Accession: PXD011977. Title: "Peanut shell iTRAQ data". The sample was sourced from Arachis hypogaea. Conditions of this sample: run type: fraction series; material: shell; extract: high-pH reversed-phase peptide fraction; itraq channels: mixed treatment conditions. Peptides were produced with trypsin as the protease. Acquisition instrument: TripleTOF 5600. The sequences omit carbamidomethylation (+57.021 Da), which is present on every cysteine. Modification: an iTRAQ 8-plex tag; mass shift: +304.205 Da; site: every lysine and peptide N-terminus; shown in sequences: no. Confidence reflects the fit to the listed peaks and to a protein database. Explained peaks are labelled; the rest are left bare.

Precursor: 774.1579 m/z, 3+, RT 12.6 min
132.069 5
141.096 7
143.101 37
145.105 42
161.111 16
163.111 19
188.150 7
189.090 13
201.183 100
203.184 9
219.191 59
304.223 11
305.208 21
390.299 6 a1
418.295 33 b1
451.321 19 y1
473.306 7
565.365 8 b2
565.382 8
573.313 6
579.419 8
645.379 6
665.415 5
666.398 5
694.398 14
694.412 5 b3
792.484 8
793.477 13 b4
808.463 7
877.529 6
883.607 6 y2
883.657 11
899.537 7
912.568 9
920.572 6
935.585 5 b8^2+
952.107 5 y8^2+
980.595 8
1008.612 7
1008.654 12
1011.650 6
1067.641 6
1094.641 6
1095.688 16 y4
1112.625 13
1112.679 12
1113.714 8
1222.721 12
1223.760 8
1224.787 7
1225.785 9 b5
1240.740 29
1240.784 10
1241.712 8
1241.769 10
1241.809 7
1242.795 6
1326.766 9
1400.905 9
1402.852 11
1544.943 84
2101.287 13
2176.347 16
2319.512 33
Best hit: LFEVKPDKK, probability 90%
Modifications: only the fixed ones; Elemental formula: C80[13C]28H182N24[15N]4O26; Monoisotopic mass: 2319.4601 Da; Precursor error: -3.5 ppm; Intensity explained: 13%; Bonds covered: 7 of 8; Observed mass: 2319.452 Da